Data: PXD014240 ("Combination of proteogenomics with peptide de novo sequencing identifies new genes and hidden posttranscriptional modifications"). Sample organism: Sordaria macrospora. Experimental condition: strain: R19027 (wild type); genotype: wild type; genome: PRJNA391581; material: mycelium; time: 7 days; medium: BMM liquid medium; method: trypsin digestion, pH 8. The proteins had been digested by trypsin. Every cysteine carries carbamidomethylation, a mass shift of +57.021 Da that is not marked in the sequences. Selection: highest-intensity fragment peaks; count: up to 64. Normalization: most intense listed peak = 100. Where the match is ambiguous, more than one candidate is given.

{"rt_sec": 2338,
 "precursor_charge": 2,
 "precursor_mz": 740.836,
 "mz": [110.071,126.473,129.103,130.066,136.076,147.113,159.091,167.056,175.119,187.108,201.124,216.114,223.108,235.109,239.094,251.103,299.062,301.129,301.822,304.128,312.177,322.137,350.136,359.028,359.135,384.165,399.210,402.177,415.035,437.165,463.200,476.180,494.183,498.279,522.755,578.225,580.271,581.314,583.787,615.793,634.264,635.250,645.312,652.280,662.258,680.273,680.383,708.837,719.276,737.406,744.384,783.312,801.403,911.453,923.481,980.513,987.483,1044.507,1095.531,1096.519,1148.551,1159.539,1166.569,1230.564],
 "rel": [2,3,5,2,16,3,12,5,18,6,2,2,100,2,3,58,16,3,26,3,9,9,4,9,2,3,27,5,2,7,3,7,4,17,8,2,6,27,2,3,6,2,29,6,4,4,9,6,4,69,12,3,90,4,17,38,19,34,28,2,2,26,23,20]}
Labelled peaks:
- 110.071: imm. H
- 136.076: imm. Y
- 159.091: imm. W
- 175.119: y1
- 187.108: int VS
- 223.108: a2
- 235.109: int YA
- 251.103: b2
- 301.129: int GWG
- 304.128: b3-H2O
- 312.177: y2
- 322.137: b3
- 350.136: int YAD
- 359.135: int DGW
- 399.210: y3
- 437.165: b4
- 476.180: b5-H2O
- 494.183: b5
- 498.279: y4
- 522.755: y9^2
- 580.271: y10^2
- 581.314: y5-CH4SO
- 583.787: y11-CH4SO^2
- 615.793: y11^2
- 645.312: y5
- 662.258: b6-H2O
- 680.273: b6
- 680.383: y6-CH4SO
- 708.837: prec-CH4SO^2
- 719.276: b7-H2O
- 737.406: y7-CH4SO
- 744.384: y6
- 801.403: y7
- 923.481: y8-CH4SO
- 980.513: y9-CH4SO
- 987.483: y8
- 1044.507: y9
- 1095.531: y10-CH4SO
- 1159.539: y10
- 1166.569: y11-CH4SO
- 1230.564: y11
Likeliest peptide: SYADGWGVM(ox)VSHR
How sure: 99%
Mods: oxidation on M9
Monoisotopic mass: 1479.6565 Da
Explained intensity: 87%
Bonds covered: 11 of 12
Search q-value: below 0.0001
Source protein: Enolase (SMACR_00379, A0A8S8ZQ61)
Position in protein: 364-376
Species: Sordaria macrospora